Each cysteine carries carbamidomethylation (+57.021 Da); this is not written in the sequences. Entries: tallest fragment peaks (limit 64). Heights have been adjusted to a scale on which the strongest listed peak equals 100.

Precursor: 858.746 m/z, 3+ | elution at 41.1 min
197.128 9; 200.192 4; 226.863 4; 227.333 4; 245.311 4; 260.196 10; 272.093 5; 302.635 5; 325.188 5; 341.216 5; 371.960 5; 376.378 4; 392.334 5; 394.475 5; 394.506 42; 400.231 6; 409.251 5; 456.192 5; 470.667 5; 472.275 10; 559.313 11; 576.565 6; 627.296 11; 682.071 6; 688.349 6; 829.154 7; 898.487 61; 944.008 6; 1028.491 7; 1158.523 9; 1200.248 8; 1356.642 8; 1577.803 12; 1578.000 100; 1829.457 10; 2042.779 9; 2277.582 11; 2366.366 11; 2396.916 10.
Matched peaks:
y2	260.20
y4	472.28
y5	559.31
y6	688.35
y8	898.49
b2	197.13
int. PVQ	325.19
Sequence: VPVQKPM(ox)TDAETM(ox)TDPIESPDIK, 0.90
Mods: oxidation on M7 and oxidation on M13; Formula: C109H180N26O41S2; Matched intensity: 25%; From protein: TMF_TATA_bd domain-containing protein (A0A3Q0KU06); Position in protein: 394-416; Species: Schistosoma mansoni; Observed mass: 2573.216 Da

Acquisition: The sample was taken from Schistosoma mansoni. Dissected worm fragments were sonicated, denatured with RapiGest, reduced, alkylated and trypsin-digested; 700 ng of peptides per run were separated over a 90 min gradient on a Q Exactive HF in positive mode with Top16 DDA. Conditions of this sample: material: esophageal fragment of adult worm; time: adult, 45 days after mouse infection. The digesting enzyme was trypsin. The instrument in this experiment was Q Exactive HF.